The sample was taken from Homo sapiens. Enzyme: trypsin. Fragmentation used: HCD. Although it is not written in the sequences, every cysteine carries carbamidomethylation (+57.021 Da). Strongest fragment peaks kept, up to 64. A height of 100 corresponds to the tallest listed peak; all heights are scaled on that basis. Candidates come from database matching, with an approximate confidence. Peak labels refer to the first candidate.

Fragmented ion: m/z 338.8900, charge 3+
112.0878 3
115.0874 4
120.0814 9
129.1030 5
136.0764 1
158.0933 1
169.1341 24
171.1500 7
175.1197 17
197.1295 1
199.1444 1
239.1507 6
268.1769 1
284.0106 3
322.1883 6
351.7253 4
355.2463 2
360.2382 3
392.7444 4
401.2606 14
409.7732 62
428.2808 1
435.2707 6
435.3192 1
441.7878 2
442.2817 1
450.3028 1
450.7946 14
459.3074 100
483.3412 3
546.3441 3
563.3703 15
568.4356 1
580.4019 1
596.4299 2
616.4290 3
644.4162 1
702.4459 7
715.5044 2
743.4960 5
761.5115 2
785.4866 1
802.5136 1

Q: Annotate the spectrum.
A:
- y1+, 175.1197
- y2+, 322.1883
- y3+, 435.2707
- y4+, 563.3703
- y5++, 360.2382
- y6++, 409.7732
- y7++, 459.3074
- b2+, 197.1295
- y1-NH3+, 158.0933
- y4-NH3+, 546.3441
- y5-NH3+, 702.4459
- y5-NH3++, 351.7253
- y6-NH3++, 401.2606
- y7-NH3++, 450.7946
- a2+, 169.1341
- int VV-CO, 171.1500
- int VV, 199.1444
- int VVR, 355.2463
- int VVRK, 483.3412
- R-NH3 immonium, 112.0878
- F immonium, 120.0814

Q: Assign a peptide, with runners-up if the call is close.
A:
* PVVRKIFR (99%)

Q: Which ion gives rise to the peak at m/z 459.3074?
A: Ion: y7++. m/z: 459.3074. Corresponds to the last 7 residues (VVRKIFR), charge 2+.

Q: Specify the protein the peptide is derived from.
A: Splicing factor C9orf78 (C9orf78, Q9NZ63), residues 2 to 9.